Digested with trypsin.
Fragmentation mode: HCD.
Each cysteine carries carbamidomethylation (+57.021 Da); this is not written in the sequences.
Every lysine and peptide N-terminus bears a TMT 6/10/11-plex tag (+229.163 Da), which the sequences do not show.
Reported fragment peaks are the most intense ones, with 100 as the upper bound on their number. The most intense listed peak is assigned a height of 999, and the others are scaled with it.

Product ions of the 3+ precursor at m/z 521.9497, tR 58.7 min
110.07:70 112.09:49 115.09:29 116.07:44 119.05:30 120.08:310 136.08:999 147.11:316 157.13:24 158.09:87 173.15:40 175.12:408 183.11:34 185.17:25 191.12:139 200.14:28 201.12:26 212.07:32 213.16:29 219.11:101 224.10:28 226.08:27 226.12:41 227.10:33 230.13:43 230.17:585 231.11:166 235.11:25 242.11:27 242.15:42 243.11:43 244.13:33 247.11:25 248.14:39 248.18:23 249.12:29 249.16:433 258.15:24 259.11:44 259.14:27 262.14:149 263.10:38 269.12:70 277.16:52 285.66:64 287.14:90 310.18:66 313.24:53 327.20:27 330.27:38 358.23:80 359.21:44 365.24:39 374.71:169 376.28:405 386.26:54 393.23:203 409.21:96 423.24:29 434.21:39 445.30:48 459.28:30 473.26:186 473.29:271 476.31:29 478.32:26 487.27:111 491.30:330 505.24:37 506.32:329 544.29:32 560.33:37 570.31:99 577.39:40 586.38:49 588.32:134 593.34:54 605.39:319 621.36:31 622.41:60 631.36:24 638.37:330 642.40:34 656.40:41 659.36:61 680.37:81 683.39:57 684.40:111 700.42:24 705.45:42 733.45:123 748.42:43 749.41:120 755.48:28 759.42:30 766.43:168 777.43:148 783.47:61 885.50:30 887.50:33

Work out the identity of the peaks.
y1 175.12
y3 423.24
y5 593.34
y6 680.37
y7 777.43
b1 358.23
b2 487.27
b3 588.32
b4 659.36
y1-NH3 158.09
y2-NH3 259.14
y7-H2O 759.42
b3-H2O 570.31
a2 459.28
a3 560.33
a4 631.36
Imm-R-NH3 112.09
Imm-F 120.08
cleaved tag 230.17

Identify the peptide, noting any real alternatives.
QETAQPSGLFTR (0.99)

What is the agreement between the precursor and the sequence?
Using the theoretical m/z of 521.9491, one obtains an error of +1.1 ppm.

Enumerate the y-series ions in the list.
y1, y3, y5, y6 and y7.